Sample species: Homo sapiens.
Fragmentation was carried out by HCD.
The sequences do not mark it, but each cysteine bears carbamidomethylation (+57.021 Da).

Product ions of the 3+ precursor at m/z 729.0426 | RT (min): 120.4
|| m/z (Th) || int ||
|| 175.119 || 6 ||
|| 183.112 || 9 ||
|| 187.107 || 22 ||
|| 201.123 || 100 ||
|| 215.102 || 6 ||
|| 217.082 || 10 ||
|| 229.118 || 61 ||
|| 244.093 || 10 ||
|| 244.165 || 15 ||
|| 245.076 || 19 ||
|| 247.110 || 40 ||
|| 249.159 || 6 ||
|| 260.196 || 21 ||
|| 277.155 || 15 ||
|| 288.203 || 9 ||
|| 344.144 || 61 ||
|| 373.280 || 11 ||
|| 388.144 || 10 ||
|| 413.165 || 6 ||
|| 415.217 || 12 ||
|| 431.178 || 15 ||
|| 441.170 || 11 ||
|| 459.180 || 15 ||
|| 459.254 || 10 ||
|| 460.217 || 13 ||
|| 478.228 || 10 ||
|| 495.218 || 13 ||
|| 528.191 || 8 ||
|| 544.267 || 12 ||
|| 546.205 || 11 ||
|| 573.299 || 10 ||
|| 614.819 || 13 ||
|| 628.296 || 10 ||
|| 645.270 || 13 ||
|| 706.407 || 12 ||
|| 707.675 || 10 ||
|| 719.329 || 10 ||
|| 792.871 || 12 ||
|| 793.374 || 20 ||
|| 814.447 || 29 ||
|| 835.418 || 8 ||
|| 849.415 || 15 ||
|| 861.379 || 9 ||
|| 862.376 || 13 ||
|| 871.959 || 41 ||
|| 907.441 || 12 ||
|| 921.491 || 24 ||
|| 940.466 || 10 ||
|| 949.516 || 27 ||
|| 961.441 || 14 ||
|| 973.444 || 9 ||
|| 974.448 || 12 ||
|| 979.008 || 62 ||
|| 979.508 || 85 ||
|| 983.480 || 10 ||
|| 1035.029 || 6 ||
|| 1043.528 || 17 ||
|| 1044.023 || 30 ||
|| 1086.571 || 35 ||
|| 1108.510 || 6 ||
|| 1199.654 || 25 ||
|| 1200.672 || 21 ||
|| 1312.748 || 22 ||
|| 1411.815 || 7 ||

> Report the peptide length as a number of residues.
Number of residues: 18.

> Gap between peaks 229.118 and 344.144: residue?
The gap comes to 115.026. The residue that fits is aspartate (D), residue mass 115.027.

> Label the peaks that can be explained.
187.107 internal-DV-CO
201.123 a2
215.102 internal-DV
217.082 internal-SE
229.118 b2
245.076 internal-ED
260.196 y2
344.144 b3
373.280 y3
431.178 internal-VDSE
645.270 b6
706.407 y11++
814.447 y13++
871.959 y14++
921.491 y15++
949.516 y7
979.008 y16++
979.508 y16++ iso1
1043.528 y17++
1044.023 y17++ iso1
1086.571 y8
1199.654 y9
1312.748 y10
1411.815 y11

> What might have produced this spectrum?
VEDVDSEVILHHEYFLLK
Confidence: almost certain, 99%

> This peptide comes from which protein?
U5 small nuclear ribonucleoprotein 200 kDa helicase (SNRNP200, O75643), residues 1225 to 1242.

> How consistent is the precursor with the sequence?
The calculated value is m/z 729.0440, and the resulting error is -2.0 ppm.

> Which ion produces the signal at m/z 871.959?
The peak at m/z 871.959 belongs to y14++, i.e. the last 14 residues (DSEVILHHEYFLLK), charge 2+.